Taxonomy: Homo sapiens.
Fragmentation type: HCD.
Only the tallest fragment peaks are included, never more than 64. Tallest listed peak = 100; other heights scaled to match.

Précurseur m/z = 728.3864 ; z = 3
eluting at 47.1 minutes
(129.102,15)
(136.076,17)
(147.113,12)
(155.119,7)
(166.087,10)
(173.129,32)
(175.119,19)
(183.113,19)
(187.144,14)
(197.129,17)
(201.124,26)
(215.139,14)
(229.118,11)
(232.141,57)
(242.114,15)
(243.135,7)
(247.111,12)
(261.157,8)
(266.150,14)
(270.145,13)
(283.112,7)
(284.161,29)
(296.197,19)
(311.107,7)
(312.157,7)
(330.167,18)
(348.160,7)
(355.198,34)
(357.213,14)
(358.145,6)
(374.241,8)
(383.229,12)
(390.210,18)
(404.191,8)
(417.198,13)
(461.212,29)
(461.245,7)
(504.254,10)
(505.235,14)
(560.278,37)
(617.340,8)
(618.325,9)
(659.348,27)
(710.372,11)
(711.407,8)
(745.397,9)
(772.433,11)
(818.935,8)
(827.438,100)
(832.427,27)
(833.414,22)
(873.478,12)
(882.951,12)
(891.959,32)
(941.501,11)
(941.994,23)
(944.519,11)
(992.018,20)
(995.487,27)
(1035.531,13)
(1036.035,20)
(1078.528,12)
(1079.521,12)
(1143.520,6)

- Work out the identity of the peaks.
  {"175.119": "y1 +R", "232.141": "y2 +G", "404.191": "y4 +GD", "461.212": "y5 +G", "560.278": "y6 +V", "659.348": "y7 +V", "772.433": "y8 +L", "873.478": "y9 +T", "944.519": "y10 +A", "827.438": "y16²⁺", "891.959": "y17²⁺ +E", "941.501": "y18²⁺ +V", "992.018": "y19²⁺ +T", "1035.531": "y20²⁺ +S", "201.124": "b2 +IS", "882.951": "y17-H2O²⁺", "183.113": "b2-H2O", "284.161": "b3-H2O", "383.229": "b4-H2O", "173.129": "a2", "187.144": "TL-CO internal", "197.129": "TL-H2O internal", "215.139": "TL internal", "229.118": "VE internal", "312.157": "TVE-H2O internal", "330.167": "TVE internal", "417.198": "STVE internal", "1036.035": "y20²⁺+i"}

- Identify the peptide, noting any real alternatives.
  ISTVEPAQRQEATLVVGGDGR
Match probability: 99%

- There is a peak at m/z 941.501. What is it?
  m/z: 941.501 | Ion: y18²⁺ | Description: the last 18 residues (VEPAQRQEATLVVGGDGR), charge 2+